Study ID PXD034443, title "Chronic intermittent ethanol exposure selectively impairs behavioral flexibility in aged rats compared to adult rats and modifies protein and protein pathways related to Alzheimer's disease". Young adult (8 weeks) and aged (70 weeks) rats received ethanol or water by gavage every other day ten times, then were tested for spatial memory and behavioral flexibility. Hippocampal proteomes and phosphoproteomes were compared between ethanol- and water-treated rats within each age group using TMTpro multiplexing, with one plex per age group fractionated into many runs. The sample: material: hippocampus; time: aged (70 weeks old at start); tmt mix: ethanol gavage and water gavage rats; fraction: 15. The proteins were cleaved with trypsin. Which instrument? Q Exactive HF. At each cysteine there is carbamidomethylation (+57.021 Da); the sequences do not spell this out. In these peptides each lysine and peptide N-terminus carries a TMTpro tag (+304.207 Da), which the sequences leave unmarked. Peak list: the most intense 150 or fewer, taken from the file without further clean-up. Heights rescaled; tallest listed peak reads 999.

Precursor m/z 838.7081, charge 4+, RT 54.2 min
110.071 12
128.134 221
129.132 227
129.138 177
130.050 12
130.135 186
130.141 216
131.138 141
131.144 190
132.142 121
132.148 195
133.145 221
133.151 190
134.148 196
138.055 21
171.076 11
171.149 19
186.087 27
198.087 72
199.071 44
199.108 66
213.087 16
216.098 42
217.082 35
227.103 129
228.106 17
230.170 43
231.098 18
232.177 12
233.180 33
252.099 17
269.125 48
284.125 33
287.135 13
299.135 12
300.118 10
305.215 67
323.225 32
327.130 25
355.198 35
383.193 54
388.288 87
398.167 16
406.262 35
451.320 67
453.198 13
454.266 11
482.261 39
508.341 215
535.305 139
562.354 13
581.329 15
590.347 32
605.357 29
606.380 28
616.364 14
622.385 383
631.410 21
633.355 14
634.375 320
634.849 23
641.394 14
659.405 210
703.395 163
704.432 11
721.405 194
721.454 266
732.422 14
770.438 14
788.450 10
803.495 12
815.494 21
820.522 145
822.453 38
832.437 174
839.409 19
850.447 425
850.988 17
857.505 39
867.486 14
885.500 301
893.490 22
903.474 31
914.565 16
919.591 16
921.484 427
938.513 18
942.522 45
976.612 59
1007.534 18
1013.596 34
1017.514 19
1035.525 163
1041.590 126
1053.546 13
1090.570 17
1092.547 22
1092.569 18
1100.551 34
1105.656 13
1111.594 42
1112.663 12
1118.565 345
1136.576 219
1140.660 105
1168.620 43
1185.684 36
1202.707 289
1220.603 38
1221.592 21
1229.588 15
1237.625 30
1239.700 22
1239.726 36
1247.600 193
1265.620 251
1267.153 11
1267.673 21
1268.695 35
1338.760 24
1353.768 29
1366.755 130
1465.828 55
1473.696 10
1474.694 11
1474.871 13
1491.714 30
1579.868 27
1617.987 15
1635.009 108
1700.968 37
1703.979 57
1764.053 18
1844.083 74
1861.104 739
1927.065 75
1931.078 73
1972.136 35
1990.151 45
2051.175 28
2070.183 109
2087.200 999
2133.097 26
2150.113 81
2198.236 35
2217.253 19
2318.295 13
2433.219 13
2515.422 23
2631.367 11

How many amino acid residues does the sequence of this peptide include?
It contains 23 residues.

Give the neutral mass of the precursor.
In daltons, 3350.803, from (m/z − 1.00728) × 4.

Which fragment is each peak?
y1 +K = 451.320, y2 +G = 508.341, y3 +N = 622.385, y4 +V = 721.454, y5 +V = 820.522, y6 +V = 919.591, y7 +G = 976.612, y8 +E = 1105.656, y9 +P = 1202.707, y10 +K = 1635.009, y11 +E = 1764.053, y12 +P = 1861.104, y13 +E = 1990.151, y14 +P = 2087.200, b1 +T = 406.262, b2 +E = 535.305, b3 +V = 634.375, b4 +S = 721.405, b5 +E = 850.447, b6 +A = 921.484, b7 +N = 1035.525, b8 +T = 1136.576, b9 +E = 1265.620, b11 +PE = 1491.714, b14 +PEK = 2150.113, b17 +PEG = 2433.219, b19 +VV = 2631.367, y3-17 = 605.357, y4-17 = 704.432, y5-17 = 803.495, y9-17 = 1185.684, y10-17 = 1617.987, y12-17 = 1844.083, y13-18 = 1972.136, y14-17 = 2070.183, y15-18 = 2198.236, b3-18 = 616.364, b4-18 = 703.395, b5-18 = 832.437, b6-18 = 903.474, b7-18 = 1017.514, b8-18 = 1118.565, b9-18 = 1247.600, b11-18 = 1473.696, b11-17 = 1474.694, b14-17 = 2133.097, a3 = 606.380, a5 = 822.453, a6 = 893.490, a7 = 1007.534, a9 = 1237.625, internal-AN = 186.087, internal-NT-18 = 198.087, internal-SE-18 = 199.071, internal-EP-28 = 199.108, internal-TE-18 = 213.087, internal-NT = 216.098, internal-SE = 217.082, internal-EP = 227.103, internal-TE = 231.098, internal-ANT-18 = 269.125, internal-PEG = 284.125, internal-ANT = 287.135, internal-PEGV = 383.193, internal-EPEP = 453.198, internal-PEGVV = 482.261, internal-EK = 562.354, internal-PEGVVV = 581.329, internal-PEK-18 = 641.394, internal-PEK = 659.405, internal-EPEK = 788.450, internal-PEPEK = 885.500, internal-PEKPEG = 942.522, intact tag = 305.215, reporter = 128.134, reporter = 129.132, reporter = 129.138, reporter = 130.135, reporter = 130.141, reporter = 131.138, reporter = 131.144, reporter = 132.142, reporter = 132.148, reporter = 133.145, reporter = 133.151, reporter = 134.148, internal-EP 13C = 228.106

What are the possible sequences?
TEVSEANTEPEPEKPEGVVVNGK
Posterior probability: 99%

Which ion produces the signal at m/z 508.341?
The ion at m/z 508.341 is y2, corresponding to the last 2 residues (GK), charge 1+.